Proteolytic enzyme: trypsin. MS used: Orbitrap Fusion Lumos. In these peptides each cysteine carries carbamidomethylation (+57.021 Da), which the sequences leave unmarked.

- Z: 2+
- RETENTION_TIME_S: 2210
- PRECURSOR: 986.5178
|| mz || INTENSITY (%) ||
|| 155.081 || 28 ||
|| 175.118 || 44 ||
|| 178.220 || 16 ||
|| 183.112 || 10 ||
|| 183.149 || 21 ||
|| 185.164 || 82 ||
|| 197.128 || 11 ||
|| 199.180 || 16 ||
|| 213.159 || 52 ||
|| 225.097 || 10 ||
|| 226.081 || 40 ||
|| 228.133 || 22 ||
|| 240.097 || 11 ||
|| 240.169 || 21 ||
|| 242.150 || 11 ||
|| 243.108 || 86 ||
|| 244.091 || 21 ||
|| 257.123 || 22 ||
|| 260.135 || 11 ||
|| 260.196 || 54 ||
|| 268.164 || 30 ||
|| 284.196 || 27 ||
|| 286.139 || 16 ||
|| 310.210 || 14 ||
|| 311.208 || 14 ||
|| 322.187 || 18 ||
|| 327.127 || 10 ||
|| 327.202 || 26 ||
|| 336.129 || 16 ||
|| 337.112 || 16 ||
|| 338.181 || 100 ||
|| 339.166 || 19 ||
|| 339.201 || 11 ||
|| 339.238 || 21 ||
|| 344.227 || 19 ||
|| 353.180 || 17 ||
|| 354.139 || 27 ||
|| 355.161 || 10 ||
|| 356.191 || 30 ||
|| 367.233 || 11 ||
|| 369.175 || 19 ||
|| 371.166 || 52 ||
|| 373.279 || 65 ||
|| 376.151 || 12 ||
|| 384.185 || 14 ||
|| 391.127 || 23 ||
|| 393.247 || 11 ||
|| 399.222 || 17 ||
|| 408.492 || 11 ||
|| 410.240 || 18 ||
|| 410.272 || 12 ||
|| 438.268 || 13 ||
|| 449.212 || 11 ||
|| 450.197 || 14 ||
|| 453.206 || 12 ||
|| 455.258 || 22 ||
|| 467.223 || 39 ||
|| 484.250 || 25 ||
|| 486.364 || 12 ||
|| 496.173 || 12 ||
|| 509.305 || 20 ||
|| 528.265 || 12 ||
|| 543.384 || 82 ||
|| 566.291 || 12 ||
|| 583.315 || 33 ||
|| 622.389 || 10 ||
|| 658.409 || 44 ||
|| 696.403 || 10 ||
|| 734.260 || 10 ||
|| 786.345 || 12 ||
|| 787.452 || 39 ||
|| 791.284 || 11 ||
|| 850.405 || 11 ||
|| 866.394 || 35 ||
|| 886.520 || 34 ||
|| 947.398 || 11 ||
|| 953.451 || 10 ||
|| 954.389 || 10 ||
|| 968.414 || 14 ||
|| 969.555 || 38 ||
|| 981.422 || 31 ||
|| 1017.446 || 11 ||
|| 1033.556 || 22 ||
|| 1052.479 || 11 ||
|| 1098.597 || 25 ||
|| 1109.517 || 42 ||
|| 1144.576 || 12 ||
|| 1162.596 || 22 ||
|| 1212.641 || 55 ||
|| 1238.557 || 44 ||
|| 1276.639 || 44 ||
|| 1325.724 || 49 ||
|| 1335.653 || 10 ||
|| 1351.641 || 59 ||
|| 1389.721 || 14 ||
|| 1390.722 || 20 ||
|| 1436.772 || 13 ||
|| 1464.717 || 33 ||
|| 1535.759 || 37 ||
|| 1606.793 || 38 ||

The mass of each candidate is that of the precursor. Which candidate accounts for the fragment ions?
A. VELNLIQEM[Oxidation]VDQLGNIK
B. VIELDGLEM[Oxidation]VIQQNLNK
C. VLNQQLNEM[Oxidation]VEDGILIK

C

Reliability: 99%
Annotated peaks:
a2	185.164
b2	213.159
y2	260.196
int(GIL)	284.196
int(DGI)	286.139
b3	327.202
int(LNQ)	356.191
int(NQQ)	371.166
y3	373.279
int(EM[Oxidation]V)	376.151
int(NEM[Oxidation])	391.127
int(DGIL)	399.222
b4	455.258
int(LNQQ)	484.250
y4	486.364
y5	543.384
b5-NH3	566.291
b5	583.315
y6	658.409
b6	696.403
y7	787.452
y8	886.520
y9-CH4SO	969.555
y9	1033.556
y10-CH4SO	1098.597
y10-H2O	1144.576
y10	1162.596
y11-CH4SO	1212.641
y11	1276.639
y12-CH4SO	1325.724
y12	1389.721
y12 isotope	1390.722
b14-CH4SO	1535.759